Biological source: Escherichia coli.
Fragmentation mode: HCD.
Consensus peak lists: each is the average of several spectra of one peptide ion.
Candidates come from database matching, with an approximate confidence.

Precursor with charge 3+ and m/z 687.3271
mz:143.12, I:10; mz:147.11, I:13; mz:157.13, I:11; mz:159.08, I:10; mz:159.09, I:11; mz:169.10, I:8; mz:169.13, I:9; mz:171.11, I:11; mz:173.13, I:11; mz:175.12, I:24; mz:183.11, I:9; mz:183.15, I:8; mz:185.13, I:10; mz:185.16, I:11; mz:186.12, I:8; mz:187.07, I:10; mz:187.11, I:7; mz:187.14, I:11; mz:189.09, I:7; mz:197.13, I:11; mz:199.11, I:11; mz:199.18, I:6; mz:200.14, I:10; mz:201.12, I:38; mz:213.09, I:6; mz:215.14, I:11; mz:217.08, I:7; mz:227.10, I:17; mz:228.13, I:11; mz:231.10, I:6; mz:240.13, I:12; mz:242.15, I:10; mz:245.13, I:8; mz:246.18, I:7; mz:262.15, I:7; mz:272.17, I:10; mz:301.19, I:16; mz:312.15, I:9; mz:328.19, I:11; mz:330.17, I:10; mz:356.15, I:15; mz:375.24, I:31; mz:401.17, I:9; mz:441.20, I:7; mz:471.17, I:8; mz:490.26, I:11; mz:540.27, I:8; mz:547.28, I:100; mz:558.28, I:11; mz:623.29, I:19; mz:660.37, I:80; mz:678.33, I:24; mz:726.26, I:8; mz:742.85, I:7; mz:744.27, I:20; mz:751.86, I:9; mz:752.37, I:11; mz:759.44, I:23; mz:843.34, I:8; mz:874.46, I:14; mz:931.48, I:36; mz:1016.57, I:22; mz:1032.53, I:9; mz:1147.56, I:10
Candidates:
  VEVETPEEN[Deamidated]TGDVIGDLSR, 99%
PTMs: deamidation on N9 | Theoretical neutral mass: 2058.9593 Da | Bonds covered: 13 of 18 | From protein: Elongation factor G (fusA, P0A6M8) | Location: 619-637 | Species: Escherichia coli
Identified fragments: 143.12 int. IG-CO, 159.08 int. TG, 171.11 int. IG, 175.12 y1, 189.09 int. N[Deamidated]T-CO, 199.11 int. TP, 201.12 a2, 213.09 int. ET-H2O, 217.08 int. N[Deamidated]T, 227.10 int. PE, 231.10 int. ET, 245.13 y2-NH3, 262.15 y2, 312.15 int. VET-H2O, 328.19 b3, 330.17 int. VET, 356.15 int. PEE, 375.24 y3, 471.17 int. PEEN[Deamidated], 490.26 y4, 540.27 b5-H2O, 547.28 y5, 558.28 b5, 660.37 y6, 742.85 y14-H2O++, 751.86 y14++, 752.37 y14++ isotope, 759.44 y7, 874.46 y8, 931.48 y9, 1032.53 y10, 1147.56 y11